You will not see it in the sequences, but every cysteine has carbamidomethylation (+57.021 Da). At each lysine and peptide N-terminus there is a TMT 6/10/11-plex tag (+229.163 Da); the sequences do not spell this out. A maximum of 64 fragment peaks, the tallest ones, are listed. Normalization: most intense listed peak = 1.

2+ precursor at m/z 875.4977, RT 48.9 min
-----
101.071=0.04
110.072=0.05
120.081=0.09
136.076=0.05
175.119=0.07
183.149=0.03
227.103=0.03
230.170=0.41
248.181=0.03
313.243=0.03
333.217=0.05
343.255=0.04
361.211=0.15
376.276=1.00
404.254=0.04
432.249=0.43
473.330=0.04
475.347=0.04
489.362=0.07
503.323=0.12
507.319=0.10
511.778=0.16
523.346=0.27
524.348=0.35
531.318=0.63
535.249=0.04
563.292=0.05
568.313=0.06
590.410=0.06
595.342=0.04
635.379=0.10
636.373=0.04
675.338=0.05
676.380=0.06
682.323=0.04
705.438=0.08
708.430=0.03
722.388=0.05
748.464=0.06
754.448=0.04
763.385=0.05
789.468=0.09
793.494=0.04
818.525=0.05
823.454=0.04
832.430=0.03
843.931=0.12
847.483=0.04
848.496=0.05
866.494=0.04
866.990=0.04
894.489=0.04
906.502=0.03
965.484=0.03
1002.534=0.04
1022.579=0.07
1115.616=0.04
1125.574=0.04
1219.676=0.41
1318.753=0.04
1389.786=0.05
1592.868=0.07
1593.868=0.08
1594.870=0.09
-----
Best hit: MAVPTCLLQMK (confident)
Modifications: only the fixed ones
Precursor error: +2.9 ppm
Intensity explained: 56%
Bond coverage: 7 of 10
Source protein: COMM domain containing 9 (Commd9, Q3MIE7)
Observed mass: 1748.981 Da
Order not fixed by the main ion series: P4-L7
Ions assigned: 101.07 is imm(Q), 230.17 is intact tag, 333.22 is a1, 361.21 is b1, 376.28 is y1, 404.25 is a2, 432.25 is b2, 503.32 is a3, 507.32 is y2, 531.32 is b3, 635.38 is y3, 748.46 is y4, 866.49 is precursor-H2O(2+), 866.99 is precursor-NH3(2+), 1002.53 is b7, 1115.62 is b8, 1219.68 is y8, 1318.75 is y9, 1389.79 is y10

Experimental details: The sample under study is from Rattus norvegicus. Experimental condition: material: adenohypophysis; multiplexed conditions: negative control and GnRH (gonadorelin) treated. The peptides result from digestion with trypsin. The spectra come from Q Exactive HF, and fragmentation was by HCD.